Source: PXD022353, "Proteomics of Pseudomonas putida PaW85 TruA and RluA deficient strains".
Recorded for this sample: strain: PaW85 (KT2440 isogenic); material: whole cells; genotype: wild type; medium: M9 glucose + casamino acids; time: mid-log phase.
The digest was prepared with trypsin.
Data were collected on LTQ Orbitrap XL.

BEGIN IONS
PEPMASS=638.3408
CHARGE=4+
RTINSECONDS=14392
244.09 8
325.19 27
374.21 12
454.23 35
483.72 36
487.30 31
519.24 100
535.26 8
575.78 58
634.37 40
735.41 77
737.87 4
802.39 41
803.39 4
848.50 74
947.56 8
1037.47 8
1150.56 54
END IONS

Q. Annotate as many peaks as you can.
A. {"374.21": "y3 +QAR", "487.30": "y4 +L", "634.37": "y5 +F", "735.41": "y6 +T", "848.50": "y7 +L", "947.56": "y8 +V", "483.72": "b8++", "1037.47": "b9 +A", "519.24": "b9++", "1150.56": "b10 +L", "575.78": "b10++", "737.87": "b13++ +PLN", "802.39": "b14++ +E", "535.26": "b14+++", "244.09": "int. QD", "325.19": "int. PLN", "454.23": "int. PLNE"}

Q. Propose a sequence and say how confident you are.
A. HRTEQDAQALPLNEVLTFLQAR
Certainty: good
Runners-up: none

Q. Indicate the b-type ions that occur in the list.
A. b8, b9, b10, b13 and b14.

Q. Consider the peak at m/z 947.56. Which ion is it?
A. You are looking at y8 at m/z 947.56, which corresponds to the last 8 residues (VLTFLQAR), charge 1+.